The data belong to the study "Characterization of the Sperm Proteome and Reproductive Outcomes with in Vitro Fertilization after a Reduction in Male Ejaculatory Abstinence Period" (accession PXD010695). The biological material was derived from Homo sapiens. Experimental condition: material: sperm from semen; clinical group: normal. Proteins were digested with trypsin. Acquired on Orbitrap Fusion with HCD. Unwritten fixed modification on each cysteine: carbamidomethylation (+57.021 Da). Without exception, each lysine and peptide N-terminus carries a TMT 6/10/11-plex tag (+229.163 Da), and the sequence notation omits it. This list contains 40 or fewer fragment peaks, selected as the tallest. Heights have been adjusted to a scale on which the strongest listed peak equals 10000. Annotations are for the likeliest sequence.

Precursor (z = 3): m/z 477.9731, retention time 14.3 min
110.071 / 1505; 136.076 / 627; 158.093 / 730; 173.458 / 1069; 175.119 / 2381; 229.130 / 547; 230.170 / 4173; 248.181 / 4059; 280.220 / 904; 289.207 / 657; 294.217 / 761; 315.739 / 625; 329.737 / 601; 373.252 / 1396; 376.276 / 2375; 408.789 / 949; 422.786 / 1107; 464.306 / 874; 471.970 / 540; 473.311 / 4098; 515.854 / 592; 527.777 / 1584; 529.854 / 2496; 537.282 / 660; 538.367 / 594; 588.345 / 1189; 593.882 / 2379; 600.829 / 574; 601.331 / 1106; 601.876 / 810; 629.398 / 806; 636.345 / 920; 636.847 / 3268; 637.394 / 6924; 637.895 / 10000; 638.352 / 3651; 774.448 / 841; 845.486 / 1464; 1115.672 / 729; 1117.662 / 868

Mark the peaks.
y1-NH3 158.093, y1 175.119, y2-NH3 229.130, cleaved tag 230.170, b1^2+ 294.217, b2^2+ 329.737, b3^2+ 373.252, b4^2+ 422.786, b5-H2O^2+ 464.306, precursor-H2O^3+ 471.970, b5^2+ 473.311, b6^2+ 529.854, y5 588.345, b7^2+ 593.882, b8^2+ 629.398, y7 774.448, y8 845.486

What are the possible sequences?
KASVTIQAR
Chance of being right: 99%
Also possible: n/a

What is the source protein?
Coiled-coil domain-containing protein 6 (CCDC6, Q16204), residues 96 to 104.

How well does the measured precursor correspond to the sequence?
Calc. m/z 477.9731, error 0.0 ppm.